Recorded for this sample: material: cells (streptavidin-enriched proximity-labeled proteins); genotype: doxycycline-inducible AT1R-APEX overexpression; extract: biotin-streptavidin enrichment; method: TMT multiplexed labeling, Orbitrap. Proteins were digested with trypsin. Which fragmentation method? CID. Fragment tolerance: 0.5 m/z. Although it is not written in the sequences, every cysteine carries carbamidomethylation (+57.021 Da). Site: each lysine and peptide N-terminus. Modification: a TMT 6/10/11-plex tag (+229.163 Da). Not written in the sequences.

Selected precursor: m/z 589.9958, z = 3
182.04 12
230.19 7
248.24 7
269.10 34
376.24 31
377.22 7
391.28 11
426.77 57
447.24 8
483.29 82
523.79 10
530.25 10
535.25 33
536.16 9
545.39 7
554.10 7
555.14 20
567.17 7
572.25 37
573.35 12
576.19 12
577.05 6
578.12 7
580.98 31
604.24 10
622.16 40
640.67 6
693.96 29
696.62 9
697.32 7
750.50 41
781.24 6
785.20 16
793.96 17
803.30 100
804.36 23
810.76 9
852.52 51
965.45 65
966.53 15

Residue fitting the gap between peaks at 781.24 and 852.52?
The spacing comes out at 71.28. That corresponds to alanine (A), residue mass 71.04.

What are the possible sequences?
VPEPEAIPPNILSY (99%)

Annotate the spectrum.
803.30 [y7] | 483.29 [b7^2] | 965.45 [b7] | 852.52 [b6] | 750.50 [b12^2] | 269.10 [y2] | 693.96 [b11^2] | 804.36 [y7+i] | 555.14 [b3] | 793.96 [b13^2] | 785.20 [b13-H2O^2] | 966.53 [b7+i] | 182.04 [y1] | 391.28 [b5^2] | 781.24 [b5]

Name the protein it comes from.
Plasma membrane calcium-transporting ATPase 1 (ATP2B1, P20020), residues 500 to 513.

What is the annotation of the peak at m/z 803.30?
m/z 803.30 represents y7, namely the last 7 residues (PPNILSY), charge 1+.

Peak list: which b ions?
b3, b5, b6, b7, b11, b12 and b13.

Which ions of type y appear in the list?
y1, y2 and y7.